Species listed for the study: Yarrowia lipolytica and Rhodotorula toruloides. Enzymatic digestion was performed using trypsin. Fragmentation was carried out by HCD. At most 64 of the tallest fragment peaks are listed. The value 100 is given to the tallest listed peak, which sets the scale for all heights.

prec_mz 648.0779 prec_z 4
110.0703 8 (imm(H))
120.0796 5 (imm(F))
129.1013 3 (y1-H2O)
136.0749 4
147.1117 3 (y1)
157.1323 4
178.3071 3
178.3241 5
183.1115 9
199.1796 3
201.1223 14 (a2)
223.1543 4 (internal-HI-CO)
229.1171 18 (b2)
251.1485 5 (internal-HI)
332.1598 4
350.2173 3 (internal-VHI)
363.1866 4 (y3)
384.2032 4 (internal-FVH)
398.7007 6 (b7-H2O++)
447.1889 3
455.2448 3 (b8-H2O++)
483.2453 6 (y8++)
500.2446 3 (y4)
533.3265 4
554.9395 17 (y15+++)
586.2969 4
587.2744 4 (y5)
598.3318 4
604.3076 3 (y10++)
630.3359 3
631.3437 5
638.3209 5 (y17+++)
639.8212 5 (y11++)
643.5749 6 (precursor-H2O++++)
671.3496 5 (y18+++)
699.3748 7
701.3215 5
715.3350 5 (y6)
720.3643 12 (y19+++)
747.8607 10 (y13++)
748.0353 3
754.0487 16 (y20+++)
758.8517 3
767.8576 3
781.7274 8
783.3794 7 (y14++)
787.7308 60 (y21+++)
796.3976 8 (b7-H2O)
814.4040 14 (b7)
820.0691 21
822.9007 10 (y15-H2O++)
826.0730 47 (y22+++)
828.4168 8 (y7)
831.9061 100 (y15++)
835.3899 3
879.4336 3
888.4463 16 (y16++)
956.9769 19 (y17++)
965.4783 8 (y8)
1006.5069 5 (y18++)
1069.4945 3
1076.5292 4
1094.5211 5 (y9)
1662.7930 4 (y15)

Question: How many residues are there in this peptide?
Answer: The peptide has 23 residues.

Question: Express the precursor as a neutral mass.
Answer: 2588.282 Da, where the mass equals 4 times (m/z − 1.00728).

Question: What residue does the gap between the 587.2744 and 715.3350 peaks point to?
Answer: The match is glutamine (Q): gap 128.0606, residue mass 128.0586.

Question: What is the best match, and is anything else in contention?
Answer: LDTTFVHIPASEALEHLQSHSEK
Match probability: 99%

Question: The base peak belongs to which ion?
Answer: m/z 831.9061 is y15++: the last 15 residues (PASEALEHLQSHSEK), charge 2+.

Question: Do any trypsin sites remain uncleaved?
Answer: No, none.

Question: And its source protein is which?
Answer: Prefoldin subunit 4 (FGENESH: predicted gene_2.28, A0A0K3C817, Rhodotorula toruloides), residues 70 to 92.

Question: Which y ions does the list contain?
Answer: y1, y3, y4, y5, y6, y7, y8, y9, y10, y11, y13, y14, y15, y16, y17, y18, y19, y20, y21 and y22.